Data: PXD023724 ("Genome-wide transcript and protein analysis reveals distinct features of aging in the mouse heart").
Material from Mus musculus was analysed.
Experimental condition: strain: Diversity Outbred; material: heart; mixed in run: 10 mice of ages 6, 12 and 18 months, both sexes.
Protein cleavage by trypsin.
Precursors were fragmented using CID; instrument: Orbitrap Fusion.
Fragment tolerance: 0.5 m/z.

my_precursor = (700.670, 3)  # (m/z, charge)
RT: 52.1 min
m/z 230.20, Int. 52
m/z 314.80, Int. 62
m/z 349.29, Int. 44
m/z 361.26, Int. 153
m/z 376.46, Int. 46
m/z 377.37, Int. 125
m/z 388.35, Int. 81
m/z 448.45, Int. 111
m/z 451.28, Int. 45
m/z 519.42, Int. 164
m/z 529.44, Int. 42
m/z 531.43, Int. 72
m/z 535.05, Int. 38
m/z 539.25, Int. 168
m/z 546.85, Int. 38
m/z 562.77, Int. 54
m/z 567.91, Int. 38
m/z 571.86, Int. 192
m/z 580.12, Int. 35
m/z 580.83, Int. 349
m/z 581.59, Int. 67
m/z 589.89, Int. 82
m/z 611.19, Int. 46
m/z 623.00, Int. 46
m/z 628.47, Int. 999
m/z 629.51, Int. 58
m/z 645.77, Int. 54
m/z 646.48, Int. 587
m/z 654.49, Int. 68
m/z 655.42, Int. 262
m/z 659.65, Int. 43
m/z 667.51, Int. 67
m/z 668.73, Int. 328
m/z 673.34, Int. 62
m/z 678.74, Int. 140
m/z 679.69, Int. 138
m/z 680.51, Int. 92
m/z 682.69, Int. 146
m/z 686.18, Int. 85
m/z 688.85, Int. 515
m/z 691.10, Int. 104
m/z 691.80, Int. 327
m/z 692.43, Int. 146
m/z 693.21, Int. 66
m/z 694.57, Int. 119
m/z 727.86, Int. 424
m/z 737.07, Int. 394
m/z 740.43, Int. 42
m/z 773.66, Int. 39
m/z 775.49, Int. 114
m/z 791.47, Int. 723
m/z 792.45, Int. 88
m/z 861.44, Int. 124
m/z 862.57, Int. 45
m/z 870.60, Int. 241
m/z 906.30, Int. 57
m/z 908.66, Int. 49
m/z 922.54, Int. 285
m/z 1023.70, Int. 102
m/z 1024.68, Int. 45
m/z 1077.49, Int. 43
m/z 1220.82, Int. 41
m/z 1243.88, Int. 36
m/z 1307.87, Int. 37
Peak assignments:
361.26 y3
388.35 b5^2
529.44 b3
531.43 y5
539.25 b9^2
562.77 y10^2
580.83 b10-18^2
589.89 b10^2
628.47 y6 or b4
646.48 b11-18^2
654.49 y13-18^2
655.42 b11^2
727.86 b12-18^2 or y14-18^2
737.07 y14^2 or b12^2
775.49 b5
791.47 y7
792.45 y7 iso1
861.44 b15-18^2
870.60 b15^2
922.54 y8
1023.70 y9
1024.68 y9 iso1
1077.49 b9
Likeliest peptide: (+229.16)-ANNVM(+15.99)SGGTTMYPGIADR 0.99
Molecular formula: C84[13C]4H143N24[15N]O30S2
Theoretical neutral mass: 2098.9979 Da
Share of listed intensity explained: 58%
Bonds covered: 8 of 17
Protein match: Actin, alpha skeletal muscle (Acta1, P68134)
Position in protein: 297-314
Protein's organism: Mus musculus
Measured neutral mass: 2098.988 Da